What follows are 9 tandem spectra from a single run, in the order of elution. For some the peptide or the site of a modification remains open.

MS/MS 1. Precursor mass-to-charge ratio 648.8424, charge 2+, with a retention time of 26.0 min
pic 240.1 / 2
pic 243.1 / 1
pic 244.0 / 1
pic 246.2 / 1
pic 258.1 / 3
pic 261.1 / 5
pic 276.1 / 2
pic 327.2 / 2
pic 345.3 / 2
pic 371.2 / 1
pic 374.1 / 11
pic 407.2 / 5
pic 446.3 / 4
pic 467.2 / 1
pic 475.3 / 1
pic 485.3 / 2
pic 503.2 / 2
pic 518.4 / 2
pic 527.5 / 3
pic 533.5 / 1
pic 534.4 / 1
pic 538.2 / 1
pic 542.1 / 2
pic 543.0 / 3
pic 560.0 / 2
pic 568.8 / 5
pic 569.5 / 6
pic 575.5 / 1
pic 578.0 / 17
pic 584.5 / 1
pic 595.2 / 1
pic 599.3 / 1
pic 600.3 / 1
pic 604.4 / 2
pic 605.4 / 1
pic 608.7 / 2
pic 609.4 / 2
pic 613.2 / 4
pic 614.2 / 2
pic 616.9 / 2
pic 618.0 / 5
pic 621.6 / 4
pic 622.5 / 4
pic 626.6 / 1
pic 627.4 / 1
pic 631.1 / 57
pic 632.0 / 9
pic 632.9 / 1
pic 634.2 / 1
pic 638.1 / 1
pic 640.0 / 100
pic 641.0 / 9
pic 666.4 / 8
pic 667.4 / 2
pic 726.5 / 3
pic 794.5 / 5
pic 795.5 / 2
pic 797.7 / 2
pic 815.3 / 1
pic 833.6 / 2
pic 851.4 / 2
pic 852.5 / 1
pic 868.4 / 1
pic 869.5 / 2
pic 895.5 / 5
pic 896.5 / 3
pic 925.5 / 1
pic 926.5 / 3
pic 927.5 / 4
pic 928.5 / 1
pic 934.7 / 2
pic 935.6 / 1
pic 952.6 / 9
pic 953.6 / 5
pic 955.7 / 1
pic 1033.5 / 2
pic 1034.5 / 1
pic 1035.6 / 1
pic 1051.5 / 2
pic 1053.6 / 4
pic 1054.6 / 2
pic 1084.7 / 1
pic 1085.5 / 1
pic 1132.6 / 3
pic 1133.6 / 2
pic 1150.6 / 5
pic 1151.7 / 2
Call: AATTGTQGYTVVK, probability 99%
Organism: Clostridioides difficile | Order not shown by the fragments: T10-V12
Matched peaks: y4 446.3; y5 609.4; y6 666.4; y7 794.5; y8 895.5; y9 952.6; y10 1053.6; y10^2 527.5; y11^2 578.0; b6 503.2; b9 851.4; b12 1150.6; b6-H2O 485.3; b12-H2O 1132.6; parent-H2O^2 640.0; y6 M+1 667.4; y7 M+1 795.5; b9 M+1 852.5; y8 M+1 896.5; y9 M+1 953.6; y10 M+1 1054.6; b12 M+1 1151.7

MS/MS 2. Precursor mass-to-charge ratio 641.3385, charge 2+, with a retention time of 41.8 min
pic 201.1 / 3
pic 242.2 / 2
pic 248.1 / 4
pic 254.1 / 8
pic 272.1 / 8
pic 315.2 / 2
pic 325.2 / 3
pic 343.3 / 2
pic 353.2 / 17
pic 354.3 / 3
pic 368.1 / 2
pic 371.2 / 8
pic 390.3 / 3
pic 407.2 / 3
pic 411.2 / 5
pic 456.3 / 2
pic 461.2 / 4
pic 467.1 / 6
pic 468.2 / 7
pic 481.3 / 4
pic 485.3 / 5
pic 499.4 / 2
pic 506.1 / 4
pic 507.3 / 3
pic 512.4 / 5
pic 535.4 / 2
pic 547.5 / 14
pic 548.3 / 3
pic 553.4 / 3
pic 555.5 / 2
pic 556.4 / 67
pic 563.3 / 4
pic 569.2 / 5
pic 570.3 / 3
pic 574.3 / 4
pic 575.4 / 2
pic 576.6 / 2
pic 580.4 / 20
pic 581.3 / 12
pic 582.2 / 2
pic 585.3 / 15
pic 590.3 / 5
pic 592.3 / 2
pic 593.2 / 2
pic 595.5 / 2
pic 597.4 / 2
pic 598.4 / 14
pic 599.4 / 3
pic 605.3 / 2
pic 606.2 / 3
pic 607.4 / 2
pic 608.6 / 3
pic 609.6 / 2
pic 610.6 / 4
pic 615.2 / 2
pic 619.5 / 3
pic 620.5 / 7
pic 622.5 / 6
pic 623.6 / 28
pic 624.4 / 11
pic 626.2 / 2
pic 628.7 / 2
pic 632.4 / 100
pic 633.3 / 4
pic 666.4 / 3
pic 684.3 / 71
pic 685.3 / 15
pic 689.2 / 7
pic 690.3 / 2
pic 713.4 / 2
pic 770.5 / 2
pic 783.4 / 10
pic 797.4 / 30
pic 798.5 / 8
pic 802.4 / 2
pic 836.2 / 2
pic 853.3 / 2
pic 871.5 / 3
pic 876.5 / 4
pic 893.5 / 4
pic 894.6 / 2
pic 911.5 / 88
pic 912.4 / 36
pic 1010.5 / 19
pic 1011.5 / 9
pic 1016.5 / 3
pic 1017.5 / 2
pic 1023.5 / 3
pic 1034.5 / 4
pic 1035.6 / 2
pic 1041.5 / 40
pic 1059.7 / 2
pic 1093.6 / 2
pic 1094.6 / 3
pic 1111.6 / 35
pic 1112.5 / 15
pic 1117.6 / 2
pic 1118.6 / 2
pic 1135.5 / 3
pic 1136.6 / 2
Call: AVTVNLN(+0.98)GTYTK, probability 99%
Organism: Clostridioides difficile | Order not shown by the fragments: A1-V2
Matched peaks: y2 248.1; y3 411.2; y4 512.4; y5 569.2; y6 684.3; y7 797.4; y8 911.5; y9 1010.5; y10 1111.6; y10^2 556.4; b3 272.1; b4 371.2; b5 485.3; b6 598.4; b7 713.4; b8 770.5; b9 871.5; b10 1034.5; b11 1135.5; y6-H2O 666.4; y8-H2O 893.5; y10-H2O 1093.6; y10-NH3 1094.6; y10-H2O^2 547.5; b3-H2O 254.1; b4-H2O 353.2; b5-NH3 468.2; b6-H2O 580.4; b10-H2O 1016.5; b11-H2O 1117.6; b11-NH3 1118.6; parent-H2O^2 632.4; b6 M+1 599.4; y6 M+1 685.3; y7 M+1 798.5; y8-H2O M+1 894.6; y8 M+1 912.4; y9 M+1 1011.5; b10 M+1 1035.6; y10 M+1 1112.5; b11 M+1 1136.6

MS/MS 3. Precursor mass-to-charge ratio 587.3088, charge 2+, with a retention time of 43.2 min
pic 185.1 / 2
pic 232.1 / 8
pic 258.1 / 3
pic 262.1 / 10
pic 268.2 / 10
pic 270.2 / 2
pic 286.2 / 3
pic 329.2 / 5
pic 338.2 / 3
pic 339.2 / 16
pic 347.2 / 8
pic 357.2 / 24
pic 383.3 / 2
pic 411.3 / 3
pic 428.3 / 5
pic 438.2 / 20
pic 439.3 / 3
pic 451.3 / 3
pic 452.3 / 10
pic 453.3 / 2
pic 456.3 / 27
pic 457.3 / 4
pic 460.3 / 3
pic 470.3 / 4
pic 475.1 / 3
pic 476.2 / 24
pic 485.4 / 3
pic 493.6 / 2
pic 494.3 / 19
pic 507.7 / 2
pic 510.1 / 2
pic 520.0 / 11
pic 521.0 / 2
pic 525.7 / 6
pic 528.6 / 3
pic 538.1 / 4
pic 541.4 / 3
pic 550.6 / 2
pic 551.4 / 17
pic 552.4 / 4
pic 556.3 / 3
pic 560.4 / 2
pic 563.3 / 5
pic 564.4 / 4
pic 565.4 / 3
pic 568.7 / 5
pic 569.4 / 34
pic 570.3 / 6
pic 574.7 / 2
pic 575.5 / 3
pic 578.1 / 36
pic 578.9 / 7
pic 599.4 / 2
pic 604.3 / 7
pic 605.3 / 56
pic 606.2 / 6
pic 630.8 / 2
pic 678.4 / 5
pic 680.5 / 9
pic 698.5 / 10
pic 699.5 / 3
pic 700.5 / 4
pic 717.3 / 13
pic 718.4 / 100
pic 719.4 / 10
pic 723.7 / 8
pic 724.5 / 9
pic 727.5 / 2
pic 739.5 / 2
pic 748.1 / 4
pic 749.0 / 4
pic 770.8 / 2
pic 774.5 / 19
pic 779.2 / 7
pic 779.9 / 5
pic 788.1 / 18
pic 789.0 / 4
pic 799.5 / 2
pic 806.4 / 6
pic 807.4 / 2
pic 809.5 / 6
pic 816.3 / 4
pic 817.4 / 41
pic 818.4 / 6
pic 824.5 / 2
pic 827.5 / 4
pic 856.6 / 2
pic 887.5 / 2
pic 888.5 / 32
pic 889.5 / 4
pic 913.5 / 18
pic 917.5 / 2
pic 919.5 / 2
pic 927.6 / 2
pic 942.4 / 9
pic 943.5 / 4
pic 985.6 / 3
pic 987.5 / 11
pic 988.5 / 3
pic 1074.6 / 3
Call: VSVAVLEEN(+0.98)GR, probability 99%
Organism: Clostridioides difficile | Order not shown by the fragments: G10-R11
Matched peaks: y2 232.1; y3 347.2; y4 476.2; y5 605.3; y6 718.4; y7 817.4; y8 888.5; y9 987.5; y9^2 494.3; y10 1074.6; b3 286.2; b4 357.2; b5 456.3; b6 569.4; b7 698.5; b8 827.5; b9 942.4; b3-H2O 268.2; b4-H2O 339.2; b5-H2O 438.2; b6-H2O 551.4; b7-H2O 680.5; b8-H2O 809.5; a3 258.1; a5 428.3; a6 541.4; parent-H2O^2 578.1; b5-H2O M+1 439.3; b5 M+1 457.3; b6-H2O M+1 552.4; b6 M+1 570.3; y5 M+1 606.2; b7 M+1 699.5; y6 M+1 719.4; y7 M+1 818.4; y8 M+1 889.5; b9 M+1 943.5; y9 M+1 988.5

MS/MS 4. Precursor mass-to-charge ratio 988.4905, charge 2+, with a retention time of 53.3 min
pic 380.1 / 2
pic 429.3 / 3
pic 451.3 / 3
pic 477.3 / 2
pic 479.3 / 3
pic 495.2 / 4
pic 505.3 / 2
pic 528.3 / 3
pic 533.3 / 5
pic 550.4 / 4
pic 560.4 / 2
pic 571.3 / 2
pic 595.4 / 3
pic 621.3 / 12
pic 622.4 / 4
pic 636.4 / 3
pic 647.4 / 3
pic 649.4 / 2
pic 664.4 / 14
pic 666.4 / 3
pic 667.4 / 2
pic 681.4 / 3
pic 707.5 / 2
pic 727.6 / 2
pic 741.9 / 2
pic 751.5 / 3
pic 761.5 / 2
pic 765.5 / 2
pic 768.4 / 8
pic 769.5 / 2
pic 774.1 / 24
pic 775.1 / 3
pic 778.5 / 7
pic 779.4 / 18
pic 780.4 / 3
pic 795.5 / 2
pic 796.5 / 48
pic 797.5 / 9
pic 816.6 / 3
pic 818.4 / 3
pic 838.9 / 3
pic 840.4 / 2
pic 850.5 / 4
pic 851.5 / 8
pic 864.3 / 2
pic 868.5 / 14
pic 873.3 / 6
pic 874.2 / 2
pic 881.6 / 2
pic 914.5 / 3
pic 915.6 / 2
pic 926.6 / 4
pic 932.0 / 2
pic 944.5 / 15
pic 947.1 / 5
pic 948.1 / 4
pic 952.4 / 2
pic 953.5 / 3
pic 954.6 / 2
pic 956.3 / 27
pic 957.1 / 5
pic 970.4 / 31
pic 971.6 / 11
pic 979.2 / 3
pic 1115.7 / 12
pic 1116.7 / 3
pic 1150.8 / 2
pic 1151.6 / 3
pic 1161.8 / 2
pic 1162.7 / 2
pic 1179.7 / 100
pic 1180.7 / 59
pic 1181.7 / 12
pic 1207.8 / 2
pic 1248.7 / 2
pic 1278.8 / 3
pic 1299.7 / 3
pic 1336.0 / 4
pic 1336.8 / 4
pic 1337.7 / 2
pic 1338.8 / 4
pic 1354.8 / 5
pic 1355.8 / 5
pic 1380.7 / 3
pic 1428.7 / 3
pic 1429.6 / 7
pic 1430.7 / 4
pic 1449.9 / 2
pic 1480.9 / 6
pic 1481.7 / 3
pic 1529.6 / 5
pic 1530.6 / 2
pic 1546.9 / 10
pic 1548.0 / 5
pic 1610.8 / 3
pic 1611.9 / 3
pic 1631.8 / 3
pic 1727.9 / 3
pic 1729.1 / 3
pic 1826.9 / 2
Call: IGEEPN(+0.98)GVPSNLM(+15.99)PYITK, probability 65% / IGEEPNGVPSNLM(+15.99)PYITK picked at isotope +1, probability 20%
Organism: Clostridioides difficile
Matched peaks (best match): y5 621.3; y6 768.4; y7 881.6; y10 1179.7; y11 1278.8; b4 429.3; y6-NH3 751.5; y10-NH3 1162.7; b7-NH3 681.4; b8-H2O 779.4; a10 953.5; y5 M+1 622.4; y10 M+1 1180.7

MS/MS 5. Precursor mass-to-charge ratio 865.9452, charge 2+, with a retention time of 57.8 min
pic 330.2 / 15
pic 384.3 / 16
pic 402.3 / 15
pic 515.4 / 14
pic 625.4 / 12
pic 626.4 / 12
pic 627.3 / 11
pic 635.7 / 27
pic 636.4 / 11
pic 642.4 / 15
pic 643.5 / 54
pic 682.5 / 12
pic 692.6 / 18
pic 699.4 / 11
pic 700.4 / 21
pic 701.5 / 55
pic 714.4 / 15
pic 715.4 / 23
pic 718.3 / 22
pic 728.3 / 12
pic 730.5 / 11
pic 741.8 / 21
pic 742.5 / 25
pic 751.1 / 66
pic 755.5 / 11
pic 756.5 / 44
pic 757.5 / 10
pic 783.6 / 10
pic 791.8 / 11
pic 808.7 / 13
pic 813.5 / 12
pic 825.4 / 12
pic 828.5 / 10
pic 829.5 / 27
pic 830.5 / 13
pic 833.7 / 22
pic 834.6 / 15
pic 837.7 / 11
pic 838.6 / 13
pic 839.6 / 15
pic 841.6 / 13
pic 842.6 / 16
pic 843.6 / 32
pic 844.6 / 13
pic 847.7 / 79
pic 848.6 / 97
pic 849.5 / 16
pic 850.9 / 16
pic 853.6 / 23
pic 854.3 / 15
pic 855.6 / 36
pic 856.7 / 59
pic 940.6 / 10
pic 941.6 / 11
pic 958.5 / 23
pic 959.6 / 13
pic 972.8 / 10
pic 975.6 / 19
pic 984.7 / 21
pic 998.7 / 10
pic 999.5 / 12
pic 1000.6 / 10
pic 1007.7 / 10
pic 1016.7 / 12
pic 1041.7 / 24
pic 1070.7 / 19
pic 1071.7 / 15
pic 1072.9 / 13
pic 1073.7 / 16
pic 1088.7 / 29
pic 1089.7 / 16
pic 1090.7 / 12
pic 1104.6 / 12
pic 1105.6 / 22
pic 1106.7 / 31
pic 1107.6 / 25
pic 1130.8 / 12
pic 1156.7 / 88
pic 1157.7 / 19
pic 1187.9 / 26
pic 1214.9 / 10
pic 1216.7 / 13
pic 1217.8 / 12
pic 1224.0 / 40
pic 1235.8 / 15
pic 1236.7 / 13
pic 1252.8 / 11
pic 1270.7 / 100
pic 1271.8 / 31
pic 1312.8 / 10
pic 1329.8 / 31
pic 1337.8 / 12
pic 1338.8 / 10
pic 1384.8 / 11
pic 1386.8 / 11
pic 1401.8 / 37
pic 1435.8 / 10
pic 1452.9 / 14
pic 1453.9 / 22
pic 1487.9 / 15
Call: MVVMNN(+0.98)GEVIQIGTPK, probability 95%
Organism: Clostridioides difficile | Order not shown by the fragments: M1-V2, P15-K16
Matched peaks: y4 402.3; y5 515.4; y6 643.5; y7 756.5; y8 855.6; y9 984.7; y10 1041.7; y11 1156.7; y12 1270.7; y13 1401.8; y13^2 701.5; y14^2 751.1; b3 330.2; b9 975.6; b11 1216.7; b12 1329.8; b13 1386.8; b14 1487.9; y6-H2O 625.4; y8-H2O 837.7; y8-NH3 838.6; b9-NH3 958.5; b10-H2O 1070.7; parent-H2O^2 856.7; y7 M+1 757.5; b9-NH3 M+1 959.6; b10-H2O M+1 1071.7; y11 M+1 1157.7; b11 M+1 1217.8; y12 M+1 1271.8

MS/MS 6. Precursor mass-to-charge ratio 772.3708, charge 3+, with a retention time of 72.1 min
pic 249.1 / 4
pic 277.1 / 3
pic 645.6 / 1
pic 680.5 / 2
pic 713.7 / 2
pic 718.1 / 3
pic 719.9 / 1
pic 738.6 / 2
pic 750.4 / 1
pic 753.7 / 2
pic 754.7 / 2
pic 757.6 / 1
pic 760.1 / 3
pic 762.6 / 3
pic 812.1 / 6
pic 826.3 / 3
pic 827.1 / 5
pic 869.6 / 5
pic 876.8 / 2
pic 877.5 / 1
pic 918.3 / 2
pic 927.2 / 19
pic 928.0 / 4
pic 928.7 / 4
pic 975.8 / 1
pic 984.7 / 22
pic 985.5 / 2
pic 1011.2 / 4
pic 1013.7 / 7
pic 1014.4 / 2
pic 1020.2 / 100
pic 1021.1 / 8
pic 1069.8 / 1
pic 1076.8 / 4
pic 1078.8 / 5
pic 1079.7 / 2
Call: YLADN(+0.98)DFADLSGDELKEAISK, probability 85%
Organism: Clostridioides difficile | Order not shown by the fragments: Y1-L2, D6-K21
Matched peaks: y16^2 869.6; y17^2 927.2; y18^2 984.7; y19^2 1020.2; b2 277.1; y9-H2O 1014.4; a2 249.1

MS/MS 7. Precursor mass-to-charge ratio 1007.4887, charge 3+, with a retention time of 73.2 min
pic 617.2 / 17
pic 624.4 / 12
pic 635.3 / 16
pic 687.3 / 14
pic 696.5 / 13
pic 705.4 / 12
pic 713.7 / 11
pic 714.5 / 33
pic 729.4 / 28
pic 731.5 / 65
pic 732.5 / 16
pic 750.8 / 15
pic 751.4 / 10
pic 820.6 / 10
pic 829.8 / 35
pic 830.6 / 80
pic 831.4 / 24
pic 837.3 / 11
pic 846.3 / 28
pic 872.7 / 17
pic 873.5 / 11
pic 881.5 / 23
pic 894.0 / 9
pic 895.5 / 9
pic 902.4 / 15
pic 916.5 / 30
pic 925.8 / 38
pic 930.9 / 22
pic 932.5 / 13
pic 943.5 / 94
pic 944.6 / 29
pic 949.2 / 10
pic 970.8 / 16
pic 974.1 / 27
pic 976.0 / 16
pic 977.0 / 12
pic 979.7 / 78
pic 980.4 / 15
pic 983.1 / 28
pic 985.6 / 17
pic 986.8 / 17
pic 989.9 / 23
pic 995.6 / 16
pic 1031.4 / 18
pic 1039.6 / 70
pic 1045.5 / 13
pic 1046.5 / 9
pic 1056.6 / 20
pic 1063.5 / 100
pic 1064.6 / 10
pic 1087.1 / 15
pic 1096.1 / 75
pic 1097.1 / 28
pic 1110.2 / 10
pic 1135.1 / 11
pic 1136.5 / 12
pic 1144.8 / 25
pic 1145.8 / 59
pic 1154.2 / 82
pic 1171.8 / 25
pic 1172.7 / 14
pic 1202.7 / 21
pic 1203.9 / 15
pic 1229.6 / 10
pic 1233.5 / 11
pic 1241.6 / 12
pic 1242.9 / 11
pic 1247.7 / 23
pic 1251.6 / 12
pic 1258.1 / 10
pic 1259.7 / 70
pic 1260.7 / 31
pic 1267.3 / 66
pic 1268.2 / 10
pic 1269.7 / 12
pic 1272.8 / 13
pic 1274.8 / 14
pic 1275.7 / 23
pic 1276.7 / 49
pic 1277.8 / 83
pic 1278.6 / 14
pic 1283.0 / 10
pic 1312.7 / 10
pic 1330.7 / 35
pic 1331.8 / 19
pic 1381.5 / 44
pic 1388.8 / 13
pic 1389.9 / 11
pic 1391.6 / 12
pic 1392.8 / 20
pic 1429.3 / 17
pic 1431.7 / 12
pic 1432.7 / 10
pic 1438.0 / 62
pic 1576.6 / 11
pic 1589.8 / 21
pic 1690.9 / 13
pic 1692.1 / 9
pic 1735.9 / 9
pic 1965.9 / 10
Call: ILN(+0.98)GESVSDM(+15.99)PVATSDDTDIIVNEDILK, probability 85%
Organism: Clostridioides difficile | Order not shown by the fragments: I1-V7, S8-D9, P11-V12, S15-D17, D25-I26
Matched peaks: y6 731.5; y7 830.6; y8 943.5; y9 1056.6; y10 1171.8; y11 1272.8; y15 1690.9; y15^2 846.3; y16^2 881.5; y18^2 979.7; y21^2 1154.2; b7 714.5; b9 916.5; b10 1063.5; b12 1259.7; b13 1330.7; b14 1431.7; b18^2 925.8; b19^2 983.1; b20^2 1039.6; b21^2 1096.1; b22^2 1145.8; b23^2 1202.7; b24^2 1267.3; b26^2 1381.5; b27^2 1438.0; b7-H2O 696.5; b10-H2O 1045.5; b19-H2O^2 974.1; b21-H2O^2 1087.1; y6 M+1 732.5; y7 M+1 831.4; y8 M+1 944.6; b10 M+1 1064.6; y10 M+1 1172.7; b12 M+1 1260.7; b13 M+1 1331.8; b14 M+1 1432.7; y15 M+1 1692.1

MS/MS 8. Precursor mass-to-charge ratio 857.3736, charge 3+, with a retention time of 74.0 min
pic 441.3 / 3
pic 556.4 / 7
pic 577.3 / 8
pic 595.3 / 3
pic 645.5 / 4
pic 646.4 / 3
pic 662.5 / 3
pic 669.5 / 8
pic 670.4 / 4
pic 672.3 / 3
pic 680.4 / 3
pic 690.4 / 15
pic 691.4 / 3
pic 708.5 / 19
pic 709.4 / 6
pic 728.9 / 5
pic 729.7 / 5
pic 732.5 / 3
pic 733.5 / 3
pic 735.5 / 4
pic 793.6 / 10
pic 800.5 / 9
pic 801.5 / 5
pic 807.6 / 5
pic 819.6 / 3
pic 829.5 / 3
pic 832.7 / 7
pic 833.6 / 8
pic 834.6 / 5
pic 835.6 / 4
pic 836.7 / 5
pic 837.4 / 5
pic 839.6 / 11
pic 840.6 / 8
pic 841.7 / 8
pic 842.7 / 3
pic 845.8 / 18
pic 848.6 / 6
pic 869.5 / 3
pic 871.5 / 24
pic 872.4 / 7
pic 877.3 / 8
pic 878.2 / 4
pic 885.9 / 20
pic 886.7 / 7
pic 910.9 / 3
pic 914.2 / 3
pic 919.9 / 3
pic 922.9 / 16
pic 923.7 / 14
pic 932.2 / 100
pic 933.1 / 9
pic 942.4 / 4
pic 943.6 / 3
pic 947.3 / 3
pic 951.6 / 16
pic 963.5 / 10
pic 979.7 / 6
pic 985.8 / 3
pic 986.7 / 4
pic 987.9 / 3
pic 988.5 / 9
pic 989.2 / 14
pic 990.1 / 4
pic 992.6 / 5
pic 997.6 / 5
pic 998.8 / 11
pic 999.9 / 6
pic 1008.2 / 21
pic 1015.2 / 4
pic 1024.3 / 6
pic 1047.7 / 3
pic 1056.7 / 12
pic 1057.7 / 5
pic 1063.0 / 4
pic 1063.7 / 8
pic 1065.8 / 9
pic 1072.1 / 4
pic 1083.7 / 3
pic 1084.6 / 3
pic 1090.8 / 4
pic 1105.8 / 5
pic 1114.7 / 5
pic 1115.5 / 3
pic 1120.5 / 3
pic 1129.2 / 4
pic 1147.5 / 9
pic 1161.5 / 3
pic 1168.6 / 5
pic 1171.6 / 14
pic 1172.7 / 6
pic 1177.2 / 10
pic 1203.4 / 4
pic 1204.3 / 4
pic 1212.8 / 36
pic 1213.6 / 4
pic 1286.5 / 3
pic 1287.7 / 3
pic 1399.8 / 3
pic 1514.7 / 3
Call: SEGSYAIYNEN(+0.98)GLDGQAMLDYMK, probability 85% / SEGSYAIYN(+0.98)ENGLDGQAMLDYMK, probability 5%
Organism: Clostridioides difficile | Order not shown by the fragments: S1-A6, Y8-N9, N11-L13, G15-A17, Y21-M22
Matched peaks (best match): y3 441.3; y4 556.4; y5 669.5; y6 800.5; y9 1056.7; y10 1171.6; y14^2 793.6; y16^2 932.2; y17^2 988.5; b6 595.3; b7 708.5; b10 1114.7; b13 1399.8; b14 1514.7; b17^2 885.9; b18^2 951.6; b19^2 1008.2; b20^2 1065.8; b22^2 1212.8; b6-H2O 577.3; b7-H2O 690.4; b16-H2O^2 or y15-H2O^2 841.7; y7 or b8 871.5; y5 M+1 670.4; b7 M+1 709.4; y6 M+1 801.5; y9 M+1 1057.7; b10 M+1 1115.5; y10 M+1 1172.7

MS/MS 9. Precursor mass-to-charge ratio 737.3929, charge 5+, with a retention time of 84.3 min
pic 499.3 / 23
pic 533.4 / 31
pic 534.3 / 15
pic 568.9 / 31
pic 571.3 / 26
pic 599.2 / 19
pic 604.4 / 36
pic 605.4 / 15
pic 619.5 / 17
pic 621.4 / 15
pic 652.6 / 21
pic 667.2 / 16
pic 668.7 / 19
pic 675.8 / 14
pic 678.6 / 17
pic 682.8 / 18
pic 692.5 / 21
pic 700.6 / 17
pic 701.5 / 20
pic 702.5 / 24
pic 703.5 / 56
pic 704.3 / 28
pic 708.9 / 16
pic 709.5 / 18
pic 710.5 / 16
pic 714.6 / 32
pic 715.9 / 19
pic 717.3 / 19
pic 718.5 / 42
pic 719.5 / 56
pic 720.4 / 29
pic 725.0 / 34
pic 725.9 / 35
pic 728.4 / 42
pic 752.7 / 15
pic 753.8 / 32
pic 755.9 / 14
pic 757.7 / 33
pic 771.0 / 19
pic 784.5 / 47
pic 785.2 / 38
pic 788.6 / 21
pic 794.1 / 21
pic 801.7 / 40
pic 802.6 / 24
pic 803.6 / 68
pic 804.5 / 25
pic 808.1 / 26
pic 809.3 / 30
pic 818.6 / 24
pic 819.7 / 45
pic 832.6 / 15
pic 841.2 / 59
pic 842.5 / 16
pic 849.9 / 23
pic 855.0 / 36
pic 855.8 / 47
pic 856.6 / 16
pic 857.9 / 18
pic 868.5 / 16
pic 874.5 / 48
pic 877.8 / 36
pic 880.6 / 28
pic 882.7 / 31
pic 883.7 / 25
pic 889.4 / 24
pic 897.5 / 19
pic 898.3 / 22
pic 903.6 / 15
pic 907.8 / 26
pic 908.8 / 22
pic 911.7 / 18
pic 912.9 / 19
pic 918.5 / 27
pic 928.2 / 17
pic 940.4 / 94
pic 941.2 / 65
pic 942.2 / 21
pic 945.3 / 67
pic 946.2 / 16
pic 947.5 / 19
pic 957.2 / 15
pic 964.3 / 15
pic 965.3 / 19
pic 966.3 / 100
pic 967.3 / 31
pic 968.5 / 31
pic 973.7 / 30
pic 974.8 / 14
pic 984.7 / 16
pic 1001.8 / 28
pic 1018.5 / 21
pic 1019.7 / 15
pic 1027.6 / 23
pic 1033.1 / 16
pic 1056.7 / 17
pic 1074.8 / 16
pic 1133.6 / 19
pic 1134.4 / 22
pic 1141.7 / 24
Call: VLLTGILADSKDILDILEDNNISVVADDLAQETR picked at isotope +1, probability 40% / VLLTGILADSKDILDILEDNN(+0.98)ISVVADDLAQETR, probability 25% / VLLTGILADSKDILDILEDN(+0.98)NISVVADDLAQETR, probability 15%
Matched peaks (best match): y4 533.4; y5 604.4; y6 717.3; y8 947.5; y9 1018.5; y17^2 945.3; b15^2 784.5; b16^2 841.2; b17^2 897.5; b21^2 1133.6; b7-H2O 692.5; y4 M+1 534.3; y5 M+1 605.4

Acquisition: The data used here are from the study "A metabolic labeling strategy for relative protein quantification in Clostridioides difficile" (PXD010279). organism=Clostridioides difficile 630. The study establishes 15N metabolic labeling for relative protein quantification in Clostridioides difficile 630Δerm. Cytosolic proteomes of cells grown in complex medium (BHI) and two minimal media (CDMM, CDCM), harvested in late exponential and early stationary phase in biological triplicates, were spiked with a 15N-labelled heavy standard and compared with label-free quantification (NSAF, LFQ). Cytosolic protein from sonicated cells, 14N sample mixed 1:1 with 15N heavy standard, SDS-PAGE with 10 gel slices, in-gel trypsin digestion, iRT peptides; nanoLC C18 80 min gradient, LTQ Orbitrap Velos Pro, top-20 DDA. The proteins were cleaved with trypsin. Mass spectrometer: LTQ Orbitrap Velos. Fragmentation method: CID. MS2 resolution: low (0.5 m/z tolerance).